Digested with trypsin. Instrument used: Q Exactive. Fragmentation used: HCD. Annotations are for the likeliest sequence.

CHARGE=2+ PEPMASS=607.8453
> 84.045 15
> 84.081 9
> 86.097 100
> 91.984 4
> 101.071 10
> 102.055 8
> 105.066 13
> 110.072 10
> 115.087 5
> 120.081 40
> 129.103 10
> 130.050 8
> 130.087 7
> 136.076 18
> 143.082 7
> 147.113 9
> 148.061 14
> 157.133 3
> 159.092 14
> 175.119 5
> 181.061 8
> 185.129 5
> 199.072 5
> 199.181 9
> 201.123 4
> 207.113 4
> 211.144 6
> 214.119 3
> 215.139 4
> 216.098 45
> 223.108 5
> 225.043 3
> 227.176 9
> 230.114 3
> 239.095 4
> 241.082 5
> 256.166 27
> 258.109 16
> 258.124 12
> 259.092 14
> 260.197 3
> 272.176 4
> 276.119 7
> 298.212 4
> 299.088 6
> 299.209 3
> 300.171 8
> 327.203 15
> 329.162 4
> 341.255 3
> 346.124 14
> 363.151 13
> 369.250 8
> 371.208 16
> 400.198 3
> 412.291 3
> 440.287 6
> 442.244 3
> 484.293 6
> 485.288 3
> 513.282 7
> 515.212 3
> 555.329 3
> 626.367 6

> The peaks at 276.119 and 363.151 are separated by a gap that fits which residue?
Gap 87.032: serine (S), residue mass 87.032.

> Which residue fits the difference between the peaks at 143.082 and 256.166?
A residue mass of 113.084, that of leucine or isoleucine (L/I), matches the observed gap of 113.084.

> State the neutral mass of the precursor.
The m/z less the proton mass (1.00728), all multiplied by 2, is 1213.676 Da.

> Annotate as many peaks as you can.
148.061,y1 +E
276.119,y2 +Q
363.151,y3 +S
143.082,b2 +AA
256.166,b3 +I
369.250,b4 +L
440.287,b5 +A
626.367,b6 +W
130.050,y1-H2O
258.109,y2-H2O
259.092,y2-NH3
346.124,y3-NH3
115.087,a2
341.255,a4
412.291,a5
298.212,internal AIL
371.208,internal LAW
484.293,internal ILAW
84.045,immonium E-H2O
86.097,immonium L/I
101.071,immonium Q
102.055,immonium E
159.092,immonium W

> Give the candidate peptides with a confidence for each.
AAILAWLISQE
Assignment confidence: 0.99

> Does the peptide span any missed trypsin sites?
Missed cleavages: none.

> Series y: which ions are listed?
y1, y2 and y3.